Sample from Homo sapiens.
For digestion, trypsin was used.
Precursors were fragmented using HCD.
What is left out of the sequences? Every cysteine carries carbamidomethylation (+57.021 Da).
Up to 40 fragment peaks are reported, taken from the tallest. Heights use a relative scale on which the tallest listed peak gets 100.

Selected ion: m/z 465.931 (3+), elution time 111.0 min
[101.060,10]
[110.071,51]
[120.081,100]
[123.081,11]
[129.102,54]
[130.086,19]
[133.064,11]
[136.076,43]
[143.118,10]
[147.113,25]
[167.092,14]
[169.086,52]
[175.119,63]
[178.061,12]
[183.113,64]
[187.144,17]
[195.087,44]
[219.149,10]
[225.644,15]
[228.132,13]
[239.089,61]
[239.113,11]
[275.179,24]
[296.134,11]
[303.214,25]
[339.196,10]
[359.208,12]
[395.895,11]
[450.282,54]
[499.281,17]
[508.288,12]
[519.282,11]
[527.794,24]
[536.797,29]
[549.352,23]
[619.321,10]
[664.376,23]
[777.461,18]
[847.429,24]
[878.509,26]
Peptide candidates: {"[Gln->pyro-Glu]-QVLGHTLDVFKR": 0.99}
Modifications: cyclisation to pyroglutamate on the N-terminus
Elemental formula: C64H102N18O17
Bond coverage: 10 of 11
Organism: Homo sapiens
What each peak is: imm. H 110.071, imm. F 120.081, int GH-28 167.092, y1 175.119, a2 183.113, int GH 195.087, y3^2 225.644, int HT 239.113, y4^2 275.179, int GHT 296.134, y2 303.214, y10^3 395.895, y3 450.282, y8-18^2 499.281, y8^2 508.288, y9-18^2 527.794, y9^2 536.797, y4 549.352, b6 619.321, y5 664.376, y6 777.461, b8 847.429, y7 878.509